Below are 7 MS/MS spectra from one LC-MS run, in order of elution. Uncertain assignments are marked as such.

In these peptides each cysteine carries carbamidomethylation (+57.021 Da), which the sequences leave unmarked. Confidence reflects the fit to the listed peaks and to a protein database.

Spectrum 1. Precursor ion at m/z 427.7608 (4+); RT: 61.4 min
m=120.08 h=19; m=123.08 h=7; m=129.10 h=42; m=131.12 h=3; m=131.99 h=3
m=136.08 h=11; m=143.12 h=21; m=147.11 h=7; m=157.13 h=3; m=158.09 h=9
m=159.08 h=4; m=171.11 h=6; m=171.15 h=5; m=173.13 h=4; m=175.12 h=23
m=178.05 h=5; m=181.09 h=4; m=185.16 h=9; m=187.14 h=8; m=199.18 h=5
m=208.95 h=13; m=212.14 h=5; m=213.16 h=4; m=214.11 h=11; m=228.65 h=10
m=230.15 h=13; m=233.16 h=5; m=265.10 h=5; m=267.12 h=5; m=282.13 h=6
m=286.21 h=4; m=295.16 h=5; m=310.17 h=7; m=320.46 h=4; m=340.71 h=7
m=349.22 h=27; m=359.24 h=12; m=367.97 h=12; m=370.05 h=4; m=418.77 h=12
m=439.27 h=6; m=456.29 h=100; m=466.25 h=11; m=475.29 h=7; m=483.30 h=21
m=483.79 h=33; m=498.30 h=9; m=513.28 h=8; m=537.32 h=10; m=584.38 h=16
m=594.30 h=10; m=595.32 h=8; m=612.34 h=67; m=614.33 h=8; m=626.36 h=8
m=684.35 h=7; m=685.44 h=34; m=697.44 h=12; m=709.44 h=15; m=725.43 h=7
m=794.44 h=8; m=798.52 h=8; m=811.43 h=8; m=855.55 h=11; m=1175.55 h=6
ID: VLRD[Methyl]NIQGITKPAIR
Confidence in the match: 45%
Also possible: VLR[Methyl]DNIQGITKPAIR, probability 20%; VLR[Methyl]DNIQGITKPALR, probability 20%
Fragment assignments for the leading candidate: 456.29 (y4) | 612.34 (b5) | 685.44 (y6) | 483.79 (y9-NH3++) | 175.12 (y1) | 483.30 (y9-H2O++) | 143.12 (internal GI-CO) | 584.38 (y5) | 230.15 (internal TK) | 697.44 (a6) | 359.24 (y3) | 855.55 (y8) | 228.65 (y4++) | 185.16 (a2) | 498.30 (b4) | 158.09 (y1-NH3) | 595.32 (b5-NH3) | 798.52 (y7) | 513.28 (internal LRD[Methyl]N) | 725.43 (b6) | 439.27 (y4-NH3) | 171.11 (internal GI) | 212.14 (internal TK-H2O) | 213.16 (b2)

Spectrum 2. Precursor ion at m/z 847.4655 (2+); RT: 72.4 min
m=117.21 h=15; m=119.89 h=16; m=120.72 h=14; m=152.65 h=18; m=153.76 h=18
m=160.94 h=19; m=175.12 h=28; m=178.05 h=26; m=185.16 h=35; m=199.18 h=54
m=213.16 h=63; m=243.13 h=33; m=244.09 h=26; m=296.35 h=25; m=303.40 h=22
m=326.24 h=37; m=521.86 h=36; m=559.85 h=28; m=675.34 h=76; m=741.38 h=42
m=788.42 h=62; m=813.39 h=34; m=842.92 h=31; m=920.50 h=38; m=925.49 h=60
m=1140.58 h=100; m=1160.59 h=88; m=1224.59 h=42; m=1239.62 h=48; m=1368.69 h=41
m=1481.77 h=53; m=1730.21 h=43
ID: LVLEVQSHIGENTVR
Confidence in the match: 99%
Backbone bonds with an ion: 8 of 14
Fragment assignments: 1140.58 (y10) | 675.34 (y6) | 213.16 (b2) | 788.42 (y7) | 925.49 (y8) | 1481.77 (y13) | 1239.62 (y11) | 741.38 (y13++) | 1368.69 (y12) | 326.24 (b3) | 185.16 (a2) | 243.13 (internal LE) | 175.12 (y1) | 244.09 (internal EN)

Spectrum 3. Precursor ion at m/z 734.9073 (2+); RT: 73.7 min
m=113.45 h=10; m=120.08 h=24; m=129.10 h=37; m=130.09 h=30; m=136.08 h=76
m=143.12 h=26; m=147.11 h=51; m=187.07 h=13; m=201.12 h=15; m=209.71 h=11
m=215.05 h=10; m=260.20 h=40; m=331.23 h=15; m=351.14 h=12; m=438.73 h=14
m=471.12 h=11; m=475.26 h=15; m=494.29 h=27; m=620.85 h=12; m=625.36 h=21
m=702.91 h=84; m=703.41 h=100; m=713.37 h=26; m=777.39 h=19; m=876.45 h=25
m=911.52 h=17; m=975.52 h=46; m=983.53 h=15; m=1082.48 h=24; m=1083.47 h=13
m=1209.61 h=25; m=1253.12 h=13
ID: not identified

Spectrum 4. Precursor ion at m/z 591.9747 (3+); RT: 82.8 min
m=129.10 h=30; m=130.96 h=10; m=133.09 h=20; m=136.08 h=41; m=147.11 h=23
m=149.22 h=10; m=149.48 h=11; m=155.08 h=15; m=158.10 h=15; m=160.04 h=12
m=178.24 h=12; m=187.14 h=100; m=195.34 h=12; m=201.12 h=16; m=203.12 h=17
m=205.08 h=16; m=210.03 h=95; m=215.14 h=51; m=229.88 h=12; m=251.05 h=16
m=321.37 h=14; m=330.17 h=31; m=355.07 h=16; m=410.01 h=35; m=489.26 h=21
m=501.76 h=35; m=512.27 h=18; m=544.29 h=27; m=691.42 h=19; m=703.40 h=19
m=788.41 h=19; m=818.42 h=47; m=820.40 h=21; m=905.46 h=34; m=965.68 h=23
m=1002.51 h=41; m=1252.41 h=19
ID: unknown

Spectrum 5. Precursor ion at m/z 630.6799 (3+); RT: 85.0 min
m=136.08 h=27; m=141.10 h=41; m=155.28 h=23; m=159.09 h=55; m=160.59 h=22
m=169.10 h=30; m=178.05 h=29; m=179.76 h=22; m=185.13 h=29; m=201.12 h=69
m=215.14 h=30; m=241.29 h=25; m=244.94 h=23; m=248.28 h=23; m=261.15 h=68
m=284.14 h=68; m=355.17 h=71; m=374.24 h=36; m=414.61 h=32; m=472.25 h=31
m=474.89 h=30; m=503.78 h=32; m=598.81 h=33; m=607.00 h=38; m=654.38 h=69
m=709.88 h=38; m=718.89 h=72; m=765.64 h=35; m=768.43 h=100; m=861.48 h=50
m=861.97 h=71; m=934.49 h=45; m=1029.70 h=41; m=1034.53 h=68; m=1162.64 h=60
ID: unknown

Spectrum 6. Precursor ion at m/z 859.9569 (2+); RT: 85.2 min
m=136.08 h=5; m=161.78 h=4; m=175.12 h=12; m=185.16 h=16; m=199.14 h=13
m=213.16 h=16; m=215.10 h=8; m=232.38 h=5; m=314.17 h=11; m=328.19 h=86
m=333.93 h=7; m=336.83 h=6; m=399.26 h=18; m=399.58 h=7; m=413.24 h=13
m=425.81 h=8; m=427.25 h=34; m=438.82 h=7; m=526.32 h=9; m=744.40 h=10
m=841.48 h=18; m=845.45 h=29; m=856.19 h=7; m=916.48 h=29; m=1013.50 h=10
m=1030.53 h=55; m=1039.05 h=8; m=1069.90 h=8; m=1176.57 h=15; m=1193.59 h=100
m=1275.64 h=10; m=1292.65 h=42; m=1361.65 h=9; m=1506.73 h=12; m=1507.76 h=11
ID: VLDVVYNASNNE[Methyl]LVR
Confidence in the match: 60%
Also possible: another sequence or form, probability 40%
Fragment assignments: 1193.59 (y10) | 328.19 (b3) | 1030.53 (y9) | 1292.65 (y11) | 427.25 (b4) | 916.48 (y8) | 845.45 (y7) | 399.26 (a4) | 185.16 (a2) | 213.16 (b2) | 1176.57 (y10-NH3) | 199.14 (internal VV) | 1506.73 (y13) | 175.12 (y1) | 314.17 (internal DVV) | 1013.50 (y9-NH3) | 1275.64 (y11-NH3) | 526.32 (b5) | 215.10 (internal DV) | 136.08 (imm. Y)

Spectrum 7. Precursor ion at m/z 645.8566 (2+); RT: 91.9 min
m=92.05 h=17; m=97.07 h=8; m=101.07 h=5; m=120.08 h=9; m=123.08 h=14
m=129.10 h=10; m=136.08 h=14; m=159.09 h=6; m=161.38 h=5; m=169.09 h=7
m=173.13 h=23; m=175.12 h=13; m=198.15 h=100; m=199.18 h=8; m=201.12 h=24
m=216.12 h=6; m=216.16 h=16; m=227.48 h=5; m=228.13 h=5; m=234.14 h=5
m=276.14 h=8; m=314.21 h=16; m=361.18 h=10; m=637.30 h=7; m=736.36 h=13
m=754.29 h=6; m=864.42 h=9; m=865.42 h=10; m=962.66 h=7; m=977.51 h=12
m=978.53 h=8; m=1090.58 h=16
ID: TVLIQVFEGER
Confidence in the match: 99%
Backbone bonds with an ion: 7 of 10
Fragment assignments: 201.12 (b2) | 173.13 (a2) | 1090.58 (y9) | 314.21 (b3) | 736.36 (y6) | 175.12 (y1) | 977.51 (y8) | 361.18 (y3) | 864.42 (y7) | 120.08 (imm. F) | 637.30 (y5) | 101.07 (imm. Q)

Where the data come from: Seawater sequentially filtered (10, 3, 0.2 µm); 0.2 µm filter proteins extracted, TCA precipitated, SDS-PAGE separated into 20 gel slices, in-gel trypsin digestion; label-free LC-MS/MS on Q Exactive. Cleaved with trypsin. Spectra were recorded on Q Exactive using HCD fragmentation.